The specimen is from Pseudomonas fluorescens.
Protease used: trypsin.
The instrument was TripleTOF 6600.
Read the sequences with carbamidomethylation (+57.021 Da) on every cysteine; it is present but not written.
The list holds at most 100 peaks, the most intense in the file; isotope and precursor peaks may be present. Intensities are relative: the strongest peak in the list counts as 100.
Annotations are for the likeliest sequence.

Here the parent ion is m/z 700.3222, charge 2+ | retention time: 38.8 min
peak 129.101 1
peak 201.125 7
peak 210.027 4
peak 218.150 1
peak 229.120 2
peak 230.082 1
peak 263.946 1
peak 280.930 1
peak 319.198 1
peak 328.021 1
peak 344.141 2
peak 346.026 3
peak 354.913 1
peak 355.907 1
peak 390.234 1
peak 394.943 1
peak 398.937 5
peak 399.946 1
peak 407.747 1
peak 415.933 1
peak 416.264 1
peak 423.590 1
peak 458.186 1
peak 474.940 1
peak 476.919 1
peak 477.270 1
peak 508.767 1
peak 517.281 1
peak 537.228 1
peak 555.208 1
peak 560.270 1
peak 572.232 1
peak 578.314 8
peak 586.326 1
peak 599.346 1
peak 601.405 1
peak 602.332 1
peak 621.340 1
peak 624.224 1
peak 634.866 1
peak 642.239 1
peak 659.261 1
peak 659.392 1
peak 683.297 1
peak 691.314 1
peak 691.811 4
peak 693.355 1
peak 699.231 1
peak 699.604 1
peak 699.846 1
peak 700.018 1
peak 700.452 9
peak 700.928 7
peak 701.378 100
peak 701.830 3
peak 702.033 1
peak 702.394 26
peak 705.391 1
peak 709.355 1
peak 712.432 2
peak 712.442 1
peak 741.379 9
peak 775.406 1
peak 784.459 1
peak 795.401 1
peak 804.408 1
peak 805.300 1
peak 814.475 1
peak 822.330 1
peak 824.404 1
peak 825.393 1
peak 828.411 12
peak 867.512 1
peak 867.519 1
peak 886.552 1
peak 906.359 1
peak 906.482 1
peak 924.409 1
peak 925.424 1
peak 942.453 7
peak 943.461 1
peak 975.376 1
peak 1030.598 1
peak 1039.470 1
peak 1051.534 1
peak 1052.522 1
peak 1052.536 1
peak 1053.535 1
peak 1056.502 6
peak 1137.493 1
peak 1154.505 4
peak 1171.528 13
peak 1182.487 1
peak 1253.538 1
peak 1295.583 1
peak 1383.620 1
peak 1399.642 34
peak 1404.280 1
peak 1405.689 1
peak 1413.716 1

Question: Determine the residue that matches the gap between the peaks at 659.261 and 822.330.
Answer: Between the peaks lies a gap of 163.069, matching tyrosine (Y), for which the residue mass is 163.063.

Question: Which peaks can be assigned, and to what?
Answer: prec = 1399.64, y11 = 1171.53, y8 = 828.41, y7 = 741.38, y6 = 578.31, y9 = 942.45, a2 = 201.13, y10 = 1056.50, prec-NH3++ = 691.81, y11-NH3 = 1154.51, b2 = 229.12, b3 = 344.14, b6-NH3 = 642.24, y3 = 319.20, y5 = 477.27, y9 iso1 = 943.46, b6 = 659.26, b5 = 572.23, y10-NH3 = 1039.47, b5-NH3 = 555.21, b11 = 1182.49, y2 = 218.15, y9-NH3 = 925.42, b4 = 458.19, prec-H2O++ = 691.31, b7-NH3 = 805.30, b8-NH3 = 906.36, y1-H2O = 129.10, b7 = 822.33, y4 = 390.23, b12 = 1253.54

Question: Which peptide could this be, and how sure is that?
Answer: DLDNNSYTSATAK
Reliability: 0.99
Competing matches: n/a

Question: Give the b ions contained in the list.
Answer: b2, b3, b4, b5, b6, b7, b11 and b12.

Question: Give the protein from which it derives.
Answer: Outer membrane protein assembly factor BamD (bamD_2, A0A5E7RLQ9), residues 41 to 53 (shared; other genes: 4).

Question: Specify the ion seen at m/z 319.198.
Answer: m/z 319.198, ion y3, the last 3 residues (TAK), charge 1+.

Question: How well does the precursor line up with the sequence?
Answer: Referenced to the computed m/z of 700.3204, the error is +2.5 ppm.